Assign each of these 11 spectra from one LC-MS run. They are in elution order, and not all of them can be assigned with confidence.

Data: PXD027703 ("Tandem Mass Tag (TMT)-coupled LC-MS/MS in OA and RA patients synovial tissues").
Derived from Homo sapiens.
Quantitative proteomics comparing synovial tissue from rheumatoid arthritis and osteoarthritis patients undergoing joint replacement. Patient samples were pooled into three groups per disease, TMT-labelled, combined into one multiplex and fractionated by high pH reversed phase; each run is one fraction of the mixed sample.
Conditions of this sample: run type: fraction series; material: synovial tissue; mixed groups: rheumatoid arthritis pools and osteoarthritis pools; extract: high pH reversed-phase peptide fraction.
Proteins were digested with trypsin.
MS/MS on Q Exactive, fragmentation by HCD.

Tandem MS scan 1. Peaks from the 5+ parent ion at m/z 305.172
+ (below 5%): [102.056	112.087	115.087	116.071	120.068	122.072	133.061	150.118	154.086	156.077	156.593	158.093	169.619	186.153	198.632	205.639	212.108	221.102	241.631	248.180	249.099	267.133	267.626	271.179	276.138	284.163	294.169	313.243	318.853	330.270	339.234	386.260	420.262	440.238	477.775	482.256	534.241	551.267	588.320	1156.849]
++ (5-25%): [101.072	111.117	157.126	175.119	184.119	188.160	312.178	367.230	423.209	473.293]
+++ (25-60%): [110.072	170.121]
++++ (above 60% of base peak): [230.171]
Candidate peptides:
#1 [TMT6plex]-HDK[TMT6plex]DQQHR (prob. 99%)
Modified residues: a TMT 6/10/11-plex tag on the N-terminus and a TMT 6/10/11-plex tag on K3; Theoretical neutral mass: 1520.8214 Da; Bond coverage: 7 of 7; Precursor neutral mass: 1520.824 Da
Peak annotations: 230.171 -> intact tag | 110.072 -> H immonium | 175.119 -> y_1 | 184.119 -> b_1^2 | 367.230 -> b_1 | 312.178 -> y_2 | 423.209 -> y_3-NH3 | 101.072 -> Q immonium | 318.853 -> b_4^3 | 241.631 -> b_2^2 | 156.593 -> y_2^2 | 588.320 -> internal DK[TMT6plex]D | 158.093 -> y_1-NH3 | 477.775 -> b_4^2 | 482.256 -> b_2 | 112.087 -> R-NH3 immonium | 339.234 -> a_1 | 440.238 -> y_3 | 212.108 -> y_3-NH3^2 | 276.138 -> y_4-NH3^2 | 551.267 -> y_4-NH3 | 420.262 -> b_3^2 | 294.169 -> y_2-H2O

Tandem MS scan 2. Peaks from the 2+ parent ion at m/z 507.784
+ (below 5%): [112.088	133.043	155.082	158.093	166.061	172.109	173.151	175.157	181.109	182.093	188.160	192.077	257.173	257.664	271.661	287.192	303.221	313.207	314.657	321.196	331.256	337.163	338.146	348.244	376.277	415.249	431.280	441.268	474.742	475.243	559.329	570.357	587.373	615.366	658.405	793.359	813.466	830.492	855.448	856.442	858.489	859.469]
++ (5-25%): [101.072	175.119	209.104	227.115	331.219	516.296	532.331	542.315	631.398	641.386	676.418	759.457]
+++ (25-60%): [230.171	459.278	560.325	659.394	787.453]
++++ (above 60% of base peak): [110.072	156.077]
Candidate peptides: no peptide assigned
Precursor neutral mass: 1013.553 Da

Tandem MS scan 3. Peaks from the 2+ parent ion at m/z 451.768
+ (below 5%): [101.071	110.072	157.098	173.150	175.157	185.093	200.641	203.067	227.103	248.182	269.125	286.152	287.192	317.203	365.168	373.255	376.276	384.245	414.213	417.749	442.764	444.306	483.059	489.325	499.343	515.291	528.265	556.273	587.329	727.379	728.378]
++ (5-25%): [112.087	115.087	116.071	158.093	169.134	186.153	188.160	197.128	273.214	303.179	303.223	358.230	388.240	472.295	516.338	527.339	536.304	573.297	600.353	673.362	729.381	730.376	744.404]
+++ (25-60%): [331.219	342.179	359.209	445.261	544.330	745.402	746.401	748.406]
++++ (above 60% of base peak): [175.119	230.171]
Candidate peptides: none found
Precursor neutral mass: 901.521 Da

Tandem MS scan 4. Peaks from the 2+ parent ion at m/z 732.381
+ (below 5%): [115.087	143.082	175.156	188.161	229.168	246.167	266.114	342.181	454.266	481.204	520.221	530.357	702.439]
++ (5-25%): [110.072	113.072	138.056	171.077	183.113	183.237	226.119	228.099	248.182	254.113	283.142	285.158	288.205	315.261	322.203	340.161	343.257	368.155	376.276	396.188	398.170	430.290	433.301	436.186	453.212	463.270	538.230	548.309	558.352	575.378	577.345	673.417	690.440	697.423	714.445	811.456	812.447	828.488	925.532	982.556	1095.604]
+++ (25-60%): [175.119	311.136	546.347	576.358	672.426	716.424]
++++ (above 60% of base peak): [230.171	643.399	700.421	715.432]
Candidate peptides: none found
Precursor neutral mass: 1462.747 Da

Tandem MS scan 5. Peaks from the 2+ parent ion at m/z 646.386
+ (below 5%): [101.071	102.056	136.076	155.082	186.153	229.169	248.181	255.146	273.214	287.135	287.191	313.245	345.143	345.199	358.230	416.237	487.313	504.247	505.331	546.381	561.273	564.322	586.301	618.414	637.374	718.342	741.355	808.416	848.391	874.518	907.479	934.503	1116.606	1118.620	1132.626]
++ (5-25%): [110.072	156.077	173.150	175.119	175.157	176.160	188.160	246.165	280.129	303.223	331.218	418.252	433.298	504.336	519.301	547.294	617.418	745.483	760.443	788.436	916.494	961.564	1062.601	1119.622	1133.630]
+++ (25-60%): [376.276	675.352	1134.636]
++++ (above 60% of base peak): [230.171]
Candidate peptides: no peptide assigned
Precursor neutral mass: 1290.757 Da

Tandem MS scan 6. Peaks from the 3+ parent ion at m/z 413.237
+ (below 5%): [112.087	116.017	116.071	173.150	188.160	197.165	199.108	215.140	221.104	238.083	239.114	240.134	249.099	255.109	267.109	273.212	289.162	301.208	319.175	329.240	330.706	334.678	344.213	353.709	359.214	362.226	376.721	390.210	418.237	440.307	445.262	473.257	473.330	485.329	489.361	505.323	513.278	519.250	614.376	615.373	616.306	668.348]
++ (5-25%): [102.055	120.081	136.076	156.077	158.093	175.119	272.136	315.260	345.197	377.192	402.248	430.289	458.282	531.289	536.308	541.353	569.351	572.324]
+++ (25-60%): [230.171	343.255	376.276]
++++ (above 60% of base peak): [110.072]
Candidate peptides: no peptide assigned
Precursor neutral mass: 1236.689 Da

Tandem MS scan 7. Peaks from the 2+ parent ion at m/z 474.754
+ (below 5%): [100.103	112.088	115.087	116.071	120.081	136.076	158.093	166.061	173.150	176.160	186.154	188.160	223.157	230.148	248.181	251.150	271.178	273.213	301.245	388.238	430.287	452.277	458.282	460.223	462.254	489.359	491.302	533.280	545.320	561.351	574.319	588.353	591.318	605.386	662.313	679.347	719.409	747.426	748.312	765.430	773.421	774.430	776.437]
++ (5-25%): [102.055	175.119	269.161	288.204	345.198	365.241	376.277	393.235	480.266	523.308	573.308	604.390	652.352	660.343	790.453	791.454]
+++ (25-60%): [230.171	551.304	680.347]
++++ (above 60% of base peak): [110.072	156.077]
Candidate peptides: no confident match
Precursor neutral mass: 947.493 Da

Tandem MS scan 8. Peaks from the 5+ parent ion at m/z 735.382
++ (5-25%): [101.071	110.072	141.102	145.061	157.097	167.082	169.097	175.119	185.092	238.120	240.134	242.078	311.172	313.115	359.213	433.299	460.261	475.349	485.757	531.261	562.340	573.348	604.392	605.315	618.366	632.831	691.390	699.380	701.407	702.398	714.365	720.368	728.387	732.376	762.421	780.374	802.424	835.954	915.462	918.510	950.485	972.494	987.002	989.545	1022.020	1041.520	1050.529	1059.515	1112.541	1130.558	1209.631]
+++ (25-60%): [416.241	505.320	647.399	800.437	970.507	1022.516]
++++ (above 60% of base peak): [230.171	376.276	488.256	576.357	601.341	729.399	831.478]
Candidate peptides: not identified
Precursor neutral mass: 3671.874 Da

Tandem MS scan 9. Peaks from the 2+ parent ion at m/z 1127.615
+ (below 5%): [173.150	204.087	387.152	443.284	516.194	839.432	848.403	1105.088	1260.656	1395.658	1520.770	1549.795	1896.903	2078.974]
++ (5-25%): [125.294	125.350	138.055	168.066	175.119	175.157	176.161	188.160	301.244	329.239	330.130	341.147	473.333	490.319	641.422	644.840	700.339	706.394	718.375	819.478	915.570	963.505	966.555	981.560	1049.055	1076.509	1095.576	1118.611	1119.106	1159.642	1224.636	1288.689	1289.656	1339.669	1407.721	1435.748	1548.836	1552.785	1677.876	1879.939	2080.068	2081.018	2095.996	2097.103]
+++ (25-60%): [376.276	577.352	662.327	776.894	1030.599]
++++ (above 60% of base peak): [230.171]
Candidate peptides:
#1 [TMT6plex]-VNK[TMT6plex]DDEEFIESNK[TMT6plex] (prob. 99%)
Modified residues: a TMT 6/10/11-plex tag on the N-terminus, a TMT 6/10/11-plex tag on K3 and a TMT 6/10/11-plex tag on K13; Theoretical neutral mass: 2253.2097 Da; Bond coverage: 11 of 12; Precursor neutral mass: 2253.215 Da
Peak annotations: 230.171 -> intact tag | 376.276 -> y_1 | 577.352 -> y_3 | 1030.599 -> b_5 | 1119.106 -> prec-NH3^2 | 915.570 -> b_4 | 706.394 -> y_4 | 1224.636 -> y_8 | 1339.669 -> y_9 | 1118.611 -> prec-H2O^2 | 329.239 -> b_1 | 1288.689 -> b_7 | 490.319 -> y_2 | 966.555 -> y_6 | 1435.748 -> b_8 | 963.505 -> y_12^2 | 301.244 -> a_1 | 1677.876 -> b_10 | 1548.836 -> b_9 | 1159.642 -> b_6 | 819.478 -> y_5 | 1095.576 -> y_7 | 718.375 -> b_8^2 | 644.840 -> b_7^2 | 443.284 -> b_2 | 839.432 -> b_10^2

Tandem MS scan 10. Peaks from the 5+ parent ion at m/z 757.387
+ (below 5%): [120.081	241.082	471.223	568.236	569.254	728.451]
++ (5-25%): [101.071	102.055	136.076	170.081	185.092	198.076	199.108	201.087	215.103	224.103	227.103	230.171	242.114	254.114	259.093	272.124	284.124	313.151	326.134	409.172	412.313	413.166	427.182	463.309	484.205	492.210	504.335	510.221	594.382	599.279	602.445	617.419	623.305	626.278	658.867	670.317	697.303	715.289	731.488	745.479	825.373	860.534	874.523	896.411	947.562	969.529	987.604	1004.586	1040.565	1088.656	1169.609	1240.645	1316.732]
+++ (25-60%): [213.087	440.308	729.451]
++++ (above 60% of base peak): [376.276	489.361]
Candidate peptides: none found
Precursor neutral mass: 3781.899 Da

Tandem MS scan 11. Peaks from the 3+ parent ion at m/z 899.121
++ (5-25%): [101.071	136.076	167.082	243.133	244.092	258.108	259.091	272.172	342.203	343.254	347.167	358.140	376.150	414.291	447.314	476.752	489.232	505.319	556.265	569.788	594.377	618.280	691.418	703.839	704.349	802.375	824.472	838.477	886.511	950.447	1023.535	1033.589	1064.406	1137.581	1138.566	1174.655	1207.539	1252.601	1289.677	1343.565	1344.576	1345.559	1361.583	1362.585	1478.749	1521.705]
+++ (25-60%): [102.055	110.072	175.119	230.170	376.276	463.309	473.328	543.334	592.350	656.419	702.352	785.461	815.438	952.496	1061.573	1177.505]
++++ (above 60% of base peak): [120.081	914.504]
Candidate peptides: unassigned
Precursor neutral mass: 2694.341 Da